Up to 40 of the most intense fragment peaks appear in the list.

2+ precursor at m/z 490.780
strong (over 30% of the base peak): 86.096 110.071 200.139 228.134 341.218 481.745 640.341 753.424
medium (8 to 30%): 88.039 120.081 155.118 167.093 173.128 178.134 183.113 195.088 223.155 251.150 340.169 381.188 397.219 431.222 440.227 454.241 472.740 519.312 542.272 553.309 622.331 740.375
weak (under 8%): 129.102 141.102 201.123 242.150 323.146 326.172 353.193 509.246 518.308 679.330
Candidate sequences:
  NLLSVGHQL (confidence 0.99)
Chemical formula: C43H73N13O13
Backbone bonds with an ion: 5 of 8
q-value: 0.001
Protein match: Zinc finger protein 284 (ZNF284, Q2VY69)
Position in protein: 43-51
Species: Homo sapiens
Precursor neutral mass: 979.545 Da
Residues whose order the peaks leave open: N1-L2, H7-L9
Ion assignments:
  86.096 imm. L/I
  110.071 imm. H
  167.093 GH-CO internal
  173.128 LS-CO internal
  183.113 LS-H2O internal
  195.088 GH internal
  200.139 a2
  201.123 LS internal
  228.134 b2
  242.150 y2-H2O
  323.146 GHQ internal
  341.218 b3
  381.188 SVGH internal
  397.219 y3
  454.241 y4
  553.309 y5
  622.331 y6-H2O
  640.341 y6
  753.424 y7

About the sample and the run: The origin of the sample is Homo sapiens. Conditions of this sample: run type: fraction series; strain: SK-N-MC expressing HLA-A*02:01; material: cells; health: Ewing sarcoma; treatment: interferon gamma; dose: 100 IU/mL; time: 24 h; extract: HLA class I peptides (bb7.2 immunoprecipitation); fraction: 2. Undigested sample; no protease applied. The instrument was Orbitrap Fusion, and the fragmentation method was HCD.